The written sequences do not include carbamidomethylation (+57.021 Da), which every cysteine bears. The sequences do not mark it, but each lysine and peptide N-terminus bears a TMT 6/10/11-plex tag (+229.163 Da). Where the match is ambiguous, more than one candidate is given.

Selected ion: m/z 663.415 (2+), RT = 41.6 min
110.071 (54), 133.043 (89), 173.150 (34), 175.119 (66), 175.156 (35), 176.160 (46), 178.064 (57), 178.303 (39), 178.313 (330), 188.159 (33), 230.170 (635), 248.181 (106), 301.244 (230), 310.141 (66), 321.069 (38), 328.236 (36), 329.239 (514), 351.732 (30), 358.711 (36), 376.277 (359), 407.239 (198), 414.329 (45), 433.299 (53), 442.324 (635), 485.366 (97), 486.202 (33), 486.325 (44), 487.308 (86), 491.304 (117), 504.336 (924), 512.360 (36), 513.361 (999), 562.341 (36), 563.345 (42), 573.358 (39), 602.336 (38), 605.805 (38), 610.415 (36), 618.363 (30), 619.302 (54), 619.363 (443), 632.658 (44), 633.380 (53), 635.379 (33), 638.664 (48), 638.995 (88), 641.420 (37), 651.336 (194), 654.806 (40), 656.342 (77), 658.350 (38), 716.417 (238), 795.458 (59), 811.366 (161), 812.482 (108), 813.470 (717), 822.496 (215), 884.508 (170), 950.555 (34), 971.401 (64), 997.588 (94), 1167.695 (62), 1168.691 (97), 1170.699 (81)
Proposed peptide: VLAPPN[Deamidated]QK
Confidence in the match: near certain, 99%
Calculated mass: 1324.8120 Da
Cleavages seen: 7 of 7
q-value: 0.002
Protein's organism: Arabidopsis thaliana
Measured neutral mass: 1324.815 Da
Stretches of unproven order: none
Labelled peaks: y1 = 376.28, y2 = 504.34, y3 = 619.36, y4 = 716.42, y4^2+ = 358.71, y5 = 813.47, y5^2+ = 407.24, y6 = 884.51, y7 = 997.59, b1 = 329.24, b2 = 442.32, b3 = 513.36, b4 = 610.42, b6 = 822.50, b7 = 950.56, y2-18 = 486.33, y2-17 = 487.31, y3-17 = 602.34, a1 = 301.24, a2 = 414.33, a3 = 485.37, int. PPN[Deamidated] = 310.14, tag ion = 230.17

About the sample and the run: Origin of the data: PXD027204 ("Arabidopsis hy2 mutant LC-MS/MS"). The sample derives from Arabidopsis thaliana. Seedlings lysed in urea/SDS buffer, FASP digestion, TMT6 labelling, offline pre-fractionation on Ultimate 3000, nano-LC-MS/MS on Orbitrap Fusion Lumos with EASY-nLC; Proteome Discoverer 2.1 and Scaffold Q+. Experimental condition: strain: Col-4; material: seedlings; genotype: wild type; medium: half-strength Murashige and Skoog, 1% sucrose, agar; fraction: 5. Peptides were produced with trypsin as the protease. The spectra come from Orbitrap Fusion Lumos, and fragmentation was by HCD.